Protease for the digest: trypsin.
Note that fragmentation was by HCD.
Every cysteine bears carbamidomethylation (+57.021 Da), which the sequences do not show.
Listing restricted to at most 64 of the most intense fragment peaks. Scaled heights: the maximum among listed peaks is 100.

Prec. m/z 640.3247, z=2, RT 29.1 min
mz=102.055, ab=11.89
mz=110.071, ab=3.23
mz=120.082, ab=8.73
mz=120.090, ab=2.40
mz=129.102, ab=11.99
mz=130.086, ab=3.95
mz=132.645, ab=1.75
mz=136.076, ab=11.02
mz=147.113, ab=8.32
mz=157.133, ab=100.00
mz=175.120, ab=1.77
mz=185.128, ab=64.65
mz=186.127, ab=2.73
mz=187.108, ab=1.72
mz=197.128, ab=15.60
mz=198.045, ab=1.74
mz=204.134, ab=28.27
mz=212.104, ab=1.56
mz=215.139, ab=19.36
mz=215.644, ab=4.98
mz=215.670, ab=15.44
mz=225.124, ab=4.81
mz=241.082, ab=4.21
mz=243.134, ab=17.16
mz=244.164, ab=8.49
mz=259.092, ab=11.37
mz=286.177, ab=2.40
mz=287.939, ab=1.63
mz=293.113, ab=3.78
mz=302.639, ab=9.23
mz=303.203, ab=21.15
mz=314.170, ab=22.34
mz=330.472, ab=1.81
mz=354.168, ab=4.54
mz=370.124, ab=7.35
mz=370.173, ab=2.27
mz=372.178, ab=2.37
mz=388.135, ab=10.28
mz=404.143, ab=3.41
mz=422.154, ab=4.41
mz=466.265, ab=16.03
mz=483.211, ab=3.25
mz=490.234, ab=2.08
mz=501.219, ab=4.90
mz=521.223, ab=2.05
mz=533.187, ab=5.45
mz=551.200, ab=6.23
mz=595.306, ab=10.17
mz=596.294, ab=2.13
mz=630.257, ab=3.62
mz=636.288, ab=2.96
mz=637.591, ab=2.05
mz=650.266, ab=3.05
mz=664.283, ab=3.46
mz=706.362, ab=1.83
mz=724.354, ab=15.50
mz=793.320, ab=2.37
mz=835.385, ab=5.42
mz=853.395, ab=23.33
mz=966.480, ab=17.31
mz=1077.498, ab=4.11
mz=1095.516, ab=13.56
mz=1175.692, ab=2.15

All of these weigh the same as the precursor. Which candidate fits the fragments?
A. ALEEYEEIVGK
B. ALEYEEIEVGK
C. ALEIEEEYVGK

C. Ion types: b and y; matched: 7 for A, 7 for B and 11 for C.

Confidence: confident
Peaks accounted for: 157.13 [a2]; 185.13 [b2]; 204.13 [y2]; 853.40 [y7]; 314.17 [b3]; 303.20 [y3]; 215.14 [LE-CO internal]; 966.48 [y8]; 243.13 [LE internal]; 466.27 [y4]; 724.35 [y6]; 1095.52 [y9]; 129.10 [y1-H2O]; 102.06 [imm E]; 259.09 [EE internal]; 136.08 [imm Y]; 388.14 [EEE internal]; 595.31 [y5]; 147.11 [y1]; 370.12 [EEE-H2O internal]; 551.20 [EEEY internal]; 835.39 [y7-H2O]; 501.22 [EIEE internal]; 225.12 [LE-H2O internal]; 354.17 [y6-NH3^2]; 422.15 [EEY internal]; 241.08 [EE-H2O internal]; 1077.50 [y9-H2O]; 130.09 [y1-NH3]; 293.11 [EY internal]; 404.14 [EEY-H2O internal]; 286.18 [a3]; 372.18 [EIE internal]; 596.29 [y10-NH3^2]; 521.22 [EEYV internal]; 187.11 [y2-NH3]